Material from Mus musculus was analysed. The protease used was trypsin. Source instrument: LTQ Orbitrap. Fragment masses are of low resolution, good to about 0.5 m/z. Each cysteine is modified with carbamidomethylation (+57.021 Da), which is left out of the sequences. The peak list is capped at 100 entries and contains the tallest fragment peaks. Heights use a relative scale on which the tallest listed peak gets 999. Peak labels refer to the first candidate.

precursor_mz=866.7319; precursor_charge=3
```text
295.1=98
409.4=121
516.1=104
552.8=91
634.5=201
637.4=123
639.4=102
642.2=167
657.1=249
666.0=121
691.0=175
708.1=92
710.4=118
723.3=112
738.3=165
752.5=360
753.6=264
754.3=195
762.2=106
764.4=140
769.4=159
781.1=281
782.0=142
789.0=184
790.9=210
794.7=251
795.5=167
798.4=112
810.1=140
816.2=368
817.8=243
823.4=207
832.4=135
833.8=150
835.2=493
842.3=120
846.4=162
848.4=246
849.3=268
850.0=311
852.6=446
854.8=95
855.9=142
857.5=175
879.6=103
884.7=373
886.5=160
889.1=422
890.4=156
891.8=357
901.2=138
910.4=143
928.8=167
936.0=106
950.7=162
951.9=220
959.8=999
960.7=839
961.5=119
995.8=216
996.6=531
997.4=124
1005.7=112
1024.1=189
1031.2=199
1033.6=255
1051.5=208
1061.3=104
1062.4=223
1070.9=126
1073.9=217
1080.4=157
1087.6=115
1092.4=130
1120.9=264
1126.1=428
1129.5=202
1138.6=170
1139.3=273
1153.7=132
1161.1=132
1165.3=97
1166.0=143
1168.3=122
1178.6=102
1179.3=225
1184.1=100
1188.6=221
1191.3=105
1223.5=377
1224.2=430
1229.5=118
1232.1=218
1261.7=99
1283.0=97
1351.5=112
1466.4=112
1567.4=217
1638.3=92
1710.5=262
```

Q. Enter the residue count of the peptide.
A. It contains 23 residues.

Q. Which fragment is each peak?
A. 752.5 -> y7+; 710.4 -> y13++; 835.2 -> y15++; 891.8 -> y16++; 1126.1 -> y20++; 816.2 -> b7+; 1092.4 -> b9+; 959.8 -> b17++; 1073.9 -> b19++; 1138.6 -> b20++; 1223.5 -> b22++; 1129.5 -> b20-H2O++ or y11-NH3+

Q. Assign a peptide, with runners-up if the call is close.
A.
1) SEMEMAHLYSLCDAAHAQTEVAK[+6.0201], probability 0.99